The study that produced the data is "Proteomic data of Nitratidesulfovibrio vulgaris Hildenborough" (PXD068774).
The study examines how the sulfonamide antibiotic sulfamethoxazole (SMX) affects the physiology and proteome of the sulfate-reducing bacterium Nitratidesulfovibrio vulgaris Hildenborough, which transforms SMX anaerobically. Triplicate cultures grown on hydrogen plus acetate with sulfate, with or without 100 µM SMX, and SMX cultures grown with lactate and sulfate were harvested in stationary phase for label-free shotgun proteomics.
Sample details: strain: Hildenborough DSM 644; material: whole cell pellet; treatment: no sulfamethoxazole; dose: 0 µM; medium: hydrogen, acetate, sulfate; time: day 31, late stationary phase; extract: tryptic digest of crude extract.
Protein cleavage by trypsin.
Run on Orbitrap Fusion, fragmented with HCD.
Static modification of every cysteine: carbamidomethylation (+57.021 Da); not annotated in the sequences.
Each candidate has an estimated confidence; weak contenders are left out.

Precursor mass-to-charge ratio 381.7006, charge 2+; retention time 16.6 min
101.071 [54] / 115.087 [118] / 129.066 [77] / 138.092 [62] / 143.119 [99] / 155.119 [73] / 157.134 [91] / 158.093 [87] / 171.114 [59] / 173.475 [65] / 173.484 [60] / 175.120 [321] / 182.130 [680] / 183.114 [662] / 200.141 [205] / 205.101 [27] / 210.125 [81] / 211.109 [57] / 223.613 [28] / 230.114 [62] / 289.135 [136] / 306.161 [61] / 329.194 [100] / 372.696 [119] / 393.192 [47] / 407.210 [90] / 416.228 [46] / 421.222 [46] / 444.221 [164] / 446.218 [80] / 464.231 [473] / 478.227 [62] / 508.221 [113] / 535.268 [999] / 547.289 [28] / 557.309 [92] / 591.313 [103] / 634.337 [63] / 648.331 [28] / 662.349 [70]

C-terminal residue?
It is arginine (R).

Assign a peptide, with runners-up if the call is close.
QVAGTMR
P(correct): 0.99
Other contenders: none

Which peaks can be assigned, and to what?
101.071: a1, 129.066: internal-AG, 143.119: internal-VA-CO, 158.093: y1-NH3, 171.114: internal-VA, 175.120: y1, 200.141: a2, 210.125: b2-H2O, 211.109: b2-NH3, 223.613: y4-H2O++, 230.114: internal-AGT, 289.135: y2-NH3, 306.161: y2, 372.696: precursor-H2O++, 407.210: y3, 446.218: y4-H2O, 464.231: y4, 535.268: y5, 634.337: y6